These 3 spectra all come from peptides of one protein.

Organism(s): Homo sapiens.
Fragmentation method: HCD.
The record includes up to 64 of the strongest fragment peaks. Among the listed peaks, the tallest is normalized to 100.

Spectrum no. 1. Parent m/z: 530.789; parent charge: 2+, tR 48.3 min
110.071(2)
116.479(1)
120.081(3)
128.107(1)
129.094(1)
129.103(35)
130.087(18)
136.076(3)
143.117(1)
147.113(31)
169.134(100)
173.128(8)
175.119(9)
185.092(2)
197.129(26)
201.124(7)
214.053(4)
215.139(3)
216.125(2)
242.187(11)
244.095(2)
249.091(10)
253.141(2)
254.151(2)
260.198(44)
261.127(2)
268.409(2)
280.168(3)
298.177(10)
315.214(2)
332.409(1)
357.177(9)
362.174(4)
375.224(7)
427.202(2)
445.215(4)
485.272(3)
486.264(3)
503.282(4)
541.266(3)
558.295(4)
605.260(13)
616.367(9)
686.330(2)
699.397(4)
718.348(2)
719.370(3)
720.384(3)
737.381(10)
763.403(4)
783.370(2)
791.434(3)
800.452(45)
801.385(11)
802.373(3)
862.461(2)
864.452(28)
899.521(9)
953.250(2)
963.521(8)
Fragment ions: y1 +K = 147.113, y2 +I = 260.198, y3 +D = 375.224, y4 +Q = 503.282, y5 +L = 616.367, y6 +M[Oxidation] = 763.403, y7 +T = 864.452, y8 +V = 963.521, b2 +PV = 197.129, b3 +T = 298.177, b4 +M[Oxidation] = 445.215, b5 +L = 558.295, b7 +QD = 801.385, y1-H2O = 129.103, y1-NH3 = 130.087, y2-H2O = 242.187, y4-H2O = 485.272, y4-NH3 = 486.264, y7-CH4SO = 800.452, y8-CH4SO = 899.521, b3-H2O = 280.168, b4-H2O = 427.202, b7-CH4SO = 737.381, b7-H2O = 783.370, a2 = 169.134, internal VT-CO = 173.128, internal VT = 201.124, internal QD = 244.095, internal TM[Oxidation] = 249.091, internal M[Oxidation]L = 261.127, internal LQD = 357.177, internal TM[Oxidation]L = 362.174
Proposed peptide: PVTM[Oxidation]LQDIK, 0.99

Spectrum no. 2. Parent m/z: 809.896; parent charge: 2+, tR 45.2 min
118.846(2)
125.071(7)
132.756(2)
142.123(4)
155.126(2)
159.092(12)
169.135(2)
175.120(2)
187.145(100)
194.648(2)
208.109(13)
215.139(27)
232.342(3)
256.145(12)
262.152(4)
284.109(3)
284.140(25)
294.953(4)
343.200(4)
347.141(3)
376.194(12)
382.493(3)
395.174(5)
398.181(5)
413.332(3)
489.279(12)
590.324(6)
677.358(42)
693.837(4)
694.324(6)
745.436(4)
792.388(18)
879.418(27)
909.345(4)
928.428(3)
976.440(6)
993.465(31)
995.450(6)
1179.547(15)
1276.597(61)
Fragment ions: y1 +R = 175.120, y2 +S = 262.152, y3 +N = 376.194, y4 +L = 489.279, y5 +T = 590.324, y6 +S = 677.358, y7 +D = 792.388, y8 +S = 879.418, y9 +N = 993.465, y10 +W = 1179.547, y11 +P = 1276.597, b2 +TL = 215.139, b3 +Q = 343.200, y9-NH3 = 976.440, y12-NH3 2+ = 694.324, a2 = 187.145, internal PW-CO = 256.145, internal PW = 284.140, internal PWN = 398.181, immonium W = 159.092
Proposed peptide: TLQPWNSDSTLNSR, 0.99

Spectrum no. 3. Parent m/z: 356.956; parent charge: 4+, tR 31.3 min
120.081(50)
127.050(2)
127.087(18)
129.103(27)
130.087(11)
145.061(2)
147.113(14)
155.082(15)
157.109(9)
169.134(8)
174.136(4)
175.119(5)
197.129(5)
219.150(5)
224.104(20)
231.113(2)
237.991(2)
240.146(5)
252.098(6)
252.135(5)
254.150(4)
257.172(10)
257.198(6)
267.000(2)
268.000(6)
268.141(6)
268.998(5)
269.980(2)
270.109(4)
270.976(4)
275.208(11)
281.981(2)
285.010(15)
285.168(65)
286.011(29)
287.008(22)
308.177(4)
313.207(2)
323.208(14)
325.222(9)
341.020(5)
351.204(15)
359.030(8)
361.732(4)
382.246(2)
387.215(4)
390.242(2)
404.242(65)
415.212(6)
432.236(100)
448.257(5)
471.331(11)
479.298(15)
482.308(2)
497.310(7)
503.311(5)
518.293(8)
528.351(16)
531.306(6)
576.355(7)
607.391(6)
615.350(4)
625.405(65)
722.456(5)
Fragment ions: y1 +K = 147.113, y2 +K = 275.208, y4 +PV = 471.331, y5 +G = 528.351, y6 +P = 625.405, y6 2+ = 313.207, y7 +P = 722.456, y7 2+ = 361.732, y8 2+ +G = 390.242, b2 +RQ = 285.168, b3 +F = 432.236, b4 +V = 531.306, y1-H2O = 129.103, y1-NH3 = 130.087, y2-H2O = 257.198, b2-NH3 = 268.141, b3-NH3 = 415.212, a2 = 257.172, a3 = 404.242, a4 = 503.311, internal GP-CO = 127.087, internal GP = 155.082, internal PV-CO = 169.134, internal PV = 197.129, internal GPP = 252.135, internal GPV = 254.150, internal DGP = 270.109, internal PVK = 325.222, internal PGPV = 351.204, internal GPVK = 382.246, internal PPGPV = 448.257, internal PGPVK = 479.298, internal PPGPVK = 576.355, immonium F = 120.081
Proposed peptide: RQFVDGPPGPVKK, 0.99

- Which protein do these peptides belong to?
  Rac GTPase-activating protein 1 (RACGAP1, Q9H0H5).

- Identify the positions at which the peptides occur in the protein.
  RQFVDGPPGPVKK (188-200), TLQPWNSDSTLNSR (251-264), PVTMLQDIK (514-522).

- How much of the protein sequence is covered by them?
  36 out of 632 residues (6%).